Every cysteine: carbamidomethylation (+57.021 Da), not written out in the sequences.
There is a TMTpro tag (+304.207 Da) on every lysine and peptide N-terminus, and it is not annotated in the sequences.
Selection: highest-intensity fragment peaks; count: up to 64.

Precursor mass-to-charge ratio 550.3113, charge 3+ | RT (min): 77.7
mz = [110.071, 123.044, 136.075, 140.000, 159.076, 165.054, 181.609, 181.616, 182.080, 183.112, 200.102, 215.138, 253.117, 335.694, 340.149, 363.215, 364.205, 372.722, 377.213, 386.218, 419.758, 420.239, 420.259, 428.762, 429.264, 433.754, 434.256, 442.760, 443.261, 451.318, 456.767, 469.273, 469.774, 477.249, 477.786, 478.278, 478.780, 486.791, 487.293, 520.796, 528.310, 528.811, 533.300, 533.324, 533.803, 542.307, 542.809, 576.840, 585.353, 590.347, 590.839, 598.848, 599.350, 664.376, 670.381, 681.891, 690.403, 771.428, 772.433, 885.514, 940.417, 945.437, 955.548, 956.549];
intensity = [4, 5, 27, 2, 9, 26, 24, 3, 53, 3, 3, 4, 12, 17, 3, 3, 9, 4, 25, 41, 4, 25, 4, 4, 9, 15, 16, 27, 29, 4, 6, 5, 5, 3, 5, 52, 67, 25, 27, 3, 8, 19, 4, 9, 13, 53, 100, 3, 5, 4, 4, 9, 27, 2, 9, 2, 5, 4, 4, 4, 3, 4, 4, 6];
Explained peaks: 110.07: immonium H, 136.08: immonium Y, 159.08: SA internal, 182.08: y1, 200.10: AQ internal, 215.14: TL internal, 253.12: y2, 335.69: b3(2+), 340.15: y3, 377.21: b4-H2O(2+), 386.22: b4(2+), 420.24: b1, 433.75: b5-H2O(2+), 434.26: b5-H2O(2+) iso1, 442.76: b5(2+), 443.26: b5(2+) iso1, 469.27: b6-H2O(2+), 469.77: b6-H2O(2+) iso1, 478.28: b6(2+), 533.30: b7-H2O(2+), 533.32: b2, 542.31: b7(2+), 598.85: b8(2+), 670.38: b3, 771.43: b4, 955.55: b6
Matches:
1. DIHTLAQLISAY 99%
Modified residues: only the fixed ones | Intensity explained: 50% | Backbone bonds with an ion: 11 of 11 | From protein: Signal recognition particle subunit SRP72 (SRP72, O76094) | Protein positions: 480-491 | Measured neutral mass: 1647.912 Da

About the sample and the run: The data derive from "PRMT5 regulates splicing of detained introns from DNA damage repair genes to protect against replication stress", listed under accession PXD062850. Material from Homo sapiens was analysed. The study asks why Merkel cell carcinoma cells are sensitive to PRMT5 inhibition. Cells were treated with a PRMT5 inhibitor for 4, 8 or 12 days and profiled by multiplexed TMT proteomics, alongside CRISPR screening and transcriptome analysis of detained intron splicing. Sample details: material: Merkel cell carcinoma cells. The proteins had been digested by trypsin. Instrument = Orbitrap Eclipse; fragmentation = HCD.